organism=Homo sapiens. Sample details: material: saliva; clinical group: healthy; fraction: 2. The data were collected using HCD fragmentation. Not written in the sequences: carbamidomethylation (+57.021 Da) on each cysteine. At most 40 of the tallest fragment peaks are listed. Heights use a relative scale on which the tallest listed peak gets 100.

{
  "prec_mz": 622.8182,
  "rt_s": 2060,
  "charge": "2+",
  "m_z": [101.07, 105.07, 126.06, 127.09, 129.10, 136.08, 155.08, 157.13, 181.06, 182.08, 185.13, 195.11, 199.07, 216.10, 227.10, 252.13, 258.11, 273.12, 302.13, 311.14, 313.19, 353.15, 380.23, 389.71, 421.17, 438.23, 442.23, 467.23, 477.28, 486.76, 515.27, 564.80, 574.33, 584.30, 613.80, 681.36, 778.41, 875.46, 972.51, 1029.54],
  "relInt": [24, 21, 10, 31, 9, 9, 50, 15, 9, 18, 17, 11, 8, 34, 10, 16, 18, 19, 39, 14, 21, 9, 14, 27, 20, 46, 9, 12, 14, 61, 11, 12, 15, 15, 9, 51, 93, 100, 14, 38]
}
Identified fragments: {"y3 +Q(+0.98)GP": 302.13, "y6 +GKP": 584.30, "y7 +P": 681.36, "y8 +P": 778.41, "y8++": 389.71, "y9 +P": 875.46, "y9++": 438.23, "y10 +P": 972.51, "y10++": 486.76, "y11 +G": 1029.54, "y11++": 515.27, "b2 +SQ": 216.10, "b3 +G": 273.12, "b5 +PP": 467.23, "y2-H2O": 155.08, "b2-NH3": 199.07, "b4-NH3": 353.15, "PP internal": 195.11, "PQ(+0.98) internal": 227.10, "GPP internal": 252.13, "PPGK internal": 380.23, "PPPGK internal": 477.28, "PPPPGK internal": 574.33, "immonium Q": 101.07}
Putative peptide: SQGPPPPGKPQ(+0.98)GP (confidence 99%)
Modified residues: deamidation on Q11; Elemental formula: C55H85N15O18; Share of listed intensity explained: 75%; Bond coverage: 7 of 12; Precursor neutral mass: 1243.622 Da